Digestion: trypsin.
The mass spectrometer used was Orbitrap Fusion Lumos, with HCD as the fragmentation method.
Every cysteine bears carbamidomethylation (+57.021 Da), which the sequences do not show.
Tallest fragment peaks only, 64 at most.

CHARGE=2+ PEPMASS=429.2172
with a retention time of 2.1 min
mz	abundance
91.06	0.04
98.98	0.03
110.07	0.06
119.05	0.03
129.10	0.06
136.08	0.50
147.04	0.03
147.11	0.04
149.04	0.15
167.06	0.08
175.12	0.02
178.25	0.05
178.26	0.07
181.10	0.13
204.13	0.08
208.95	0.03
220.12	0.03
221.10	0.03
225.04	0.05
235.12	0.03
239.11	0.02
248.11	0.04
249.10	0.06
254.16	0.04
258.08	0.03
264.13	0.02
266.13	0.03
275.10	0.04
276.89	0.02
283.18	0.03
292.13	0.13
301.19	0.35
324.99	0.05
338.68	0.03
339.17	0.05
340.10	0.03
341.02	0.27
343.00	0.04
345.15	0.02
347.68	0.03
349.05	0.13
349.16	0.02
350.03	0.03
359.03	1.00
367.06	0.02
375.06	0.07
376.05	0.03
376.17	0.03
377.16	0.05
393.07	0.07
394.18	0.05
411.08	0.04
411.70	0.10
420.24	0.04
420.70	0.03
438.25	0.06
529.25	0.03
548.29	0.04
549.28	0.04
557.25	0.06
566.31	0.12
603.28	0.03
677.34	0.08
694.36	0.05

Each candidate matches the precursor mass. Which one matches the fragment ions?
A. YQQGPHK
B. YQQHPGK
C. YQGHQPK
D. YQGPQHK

B, YQQHPGK. Compare the matched b and y ions: 6 for A, 9 for B, 5 for C and 5 for D.

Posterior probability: 0.99
Marked peaks:
- 147.11: y1+
- 204.13: y2+
- 301.19: y3+
- 438.25: y4+
- 566.31: y5+
- 694.36: y6+
- 347.68: y6++
- 292.13: b2+
- 557.25: b4+
- 129.10: y1-H2O+
- 283.18: y3-H2O+
- 420.24: y4-H2O+
- 549.28: y5-NH3+
- 677.34: y6-NH3+
- 339.17: y6-NH3++
- 275.10: b2-NH3+
- 264.13: a2+
- 529.25: a4+
- 420.70: precursor-NH3++
- 394.18: internal QQH
- 110.07: immonium H
- 136.08: immonium Y